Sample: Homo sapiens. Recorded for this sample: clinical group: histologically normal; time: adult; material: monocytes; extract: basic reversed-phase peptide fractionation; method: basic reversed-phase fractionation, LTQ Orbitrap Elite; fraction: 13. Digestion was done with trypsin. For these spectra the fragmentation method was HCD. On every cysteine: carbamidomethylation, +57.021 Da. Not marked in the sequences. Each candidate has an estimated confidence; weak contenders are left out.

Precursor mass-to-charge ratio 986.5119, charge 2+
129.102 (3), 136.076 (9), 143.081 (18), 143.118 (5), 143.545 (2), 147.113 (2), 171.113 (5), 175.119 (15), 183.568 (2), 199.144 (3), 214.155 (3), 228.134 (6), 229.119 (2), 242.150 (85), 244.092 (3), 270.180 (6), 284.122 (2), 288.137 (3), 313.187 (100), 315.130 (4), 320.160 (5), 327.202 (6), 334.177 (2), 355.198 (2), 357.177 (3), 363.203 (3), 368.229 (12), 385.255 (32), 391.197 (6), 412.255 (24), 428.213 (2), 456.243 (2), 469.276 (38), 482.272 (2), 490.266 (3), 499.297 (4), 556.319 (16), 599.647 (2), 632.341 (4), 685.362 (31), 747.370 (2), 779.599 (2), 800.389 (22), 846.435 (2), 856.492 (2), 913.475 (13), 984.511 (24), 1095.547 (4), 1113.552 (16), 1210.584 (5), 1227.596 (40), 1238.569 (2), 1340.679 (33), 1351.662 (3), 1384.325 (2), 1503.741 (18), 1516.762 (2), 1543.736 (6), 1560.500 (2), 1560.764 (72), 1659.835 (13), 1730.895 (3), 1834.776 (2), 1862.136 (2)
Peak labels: imm. Y = 136.08, b1 = 143.08, int. VA-CO = 143.12, int. VA = 171.11, y1 = 175.12, a2 = 214.16, int. IN = 228.13, int. ID = 229.12, b2 = 242.15, int. NE = 244.09, int. VAV = 270.18, b3 = 313.19, int. NEA = 315.13, int. VGY = 320.16, int. VAVG = 327.20, int. GYI = 334.18, int. INE = 357.18, y3-NH3 = 368.23, y3 = 385.26, int. YIN = 391.20, b4 = 412.26, int. INEA = 428.21, b5 = 469.28, y4-NH3 = 482.27, y4 = 499.30, y5 = 556.32, b6 = 632.34, y6 = 685.36, y7 = 800.39, y8 = 913.48, y9 = 984.51, y10-H2O = 1095.55, y10 = 1113.55, y11 = 1227.60, y12 = 1340.68, y13 = 1503.74, y14-NH3 = 1543.74, y14 = 1560.76, y15 = 1659.84
Candidate sequences:
1) [Carbamyl]-VVAVGYINEAIDEGNPLR [99%]
Precursor mass error: +1.6 ppm | Protein match: Ras GTPase-activating-like protein IQGAP2 (IQGAP2, Q13576) | Location: 454-471